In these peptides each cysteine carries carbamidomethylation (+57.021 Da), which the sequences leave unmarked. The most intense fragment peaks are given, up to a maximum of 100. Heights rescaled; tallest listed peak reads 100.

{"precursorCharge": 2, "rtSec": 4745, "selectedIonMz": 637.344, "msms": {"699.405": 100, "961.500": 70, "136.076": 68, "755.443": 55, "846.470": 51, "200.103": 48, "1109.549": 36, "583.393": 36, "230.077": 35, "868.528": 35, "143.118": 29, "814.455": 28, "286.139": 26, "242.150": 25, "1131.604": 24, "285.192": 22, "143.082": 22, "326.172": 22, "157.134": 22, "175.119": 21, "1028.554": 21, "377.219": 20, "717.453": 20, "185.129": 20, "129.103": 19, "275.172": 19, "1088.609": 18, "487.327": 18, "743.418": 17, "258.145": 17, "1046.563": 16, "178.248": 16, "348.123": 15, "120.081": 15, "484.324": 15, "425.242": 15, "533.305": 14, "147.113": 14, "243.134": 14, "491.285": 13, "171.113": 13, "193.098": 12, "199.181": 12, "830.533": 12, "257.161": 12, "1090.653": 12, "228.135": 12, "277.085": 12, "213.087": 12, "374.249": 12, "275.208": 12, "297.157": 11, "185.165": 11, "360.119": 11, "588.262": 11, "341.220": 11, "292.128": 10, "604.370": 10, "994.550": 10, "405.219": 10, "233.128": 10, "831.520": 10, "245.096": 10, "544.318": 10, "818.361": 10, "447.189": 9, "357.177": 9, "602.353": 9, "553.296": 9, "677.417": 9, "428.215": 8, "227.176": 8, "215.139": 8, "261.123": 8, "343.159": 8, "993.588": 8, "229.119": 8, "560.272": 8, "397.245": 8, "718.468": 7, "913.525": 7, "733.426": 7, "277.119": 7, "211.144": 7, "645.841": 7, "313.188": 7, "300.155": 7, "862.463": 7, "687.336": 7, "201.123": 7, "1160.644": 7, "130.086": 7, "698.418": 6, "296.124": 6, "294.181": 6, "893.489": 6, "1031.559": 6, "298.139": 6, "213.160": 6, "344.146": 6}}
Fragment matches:
147.11	y1 +K
275.17	y2 +Q
487.33	y4 +LV
602.35	y5 +D
699.41	y6 +P
846.47	y7 +F
961.50	y8 +D
1131.60	y10 +GL
143.08	b2 +AA
200.10	b3 +G
313.19	b4 +L
428.22	b5 +D
129.10	y1-H2O
130.09	y1-NH3
257.16	y2-H2O
258.15	y2-NH3
285.19	a4
242.15	int AGL
286.14	int GLD
326.17	int PDL
341.22	int LVQ
357.18	int AGLD
425.24	int PDLV
553.30	int PDLVQ
120.08	imm F
Peptide candidates:
* AAGLDFPDLVQK: firm
PTMs: none
Elemental formula: C58H92N14O18
Theoretical neutral mass: 1272.6714 Da
Bond coverage: 9 of 11
Precursor neutral mass: 1272.673 Da
Residues whose order the peaks leave open: L9-V10
Looks chimeric with: M[Oxidation]EAVLEEPYILITDKK/3 at m/z 636.67, with y2 275.21, b2 277.09, b3 348.12, b4 447.19, y4 491.29, b5 560.27, y5 604.37, y6 717.45, b7 818.36, y7 830.53, y9 1090.65

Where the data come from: The sample was obtained from Moorella thermoacetica ATCC 39073. Proteomics of the Moorella thermoacetica-CdS photosynthetic biohybrid system, aiming to clarify electron transport, CO2 fixation and energy production. Sample details: strain: ATCC 39073. The digesting enzyme was trypsin. Fragmentation by HCD; spectra measured on Orbitrap Fusion Lumos.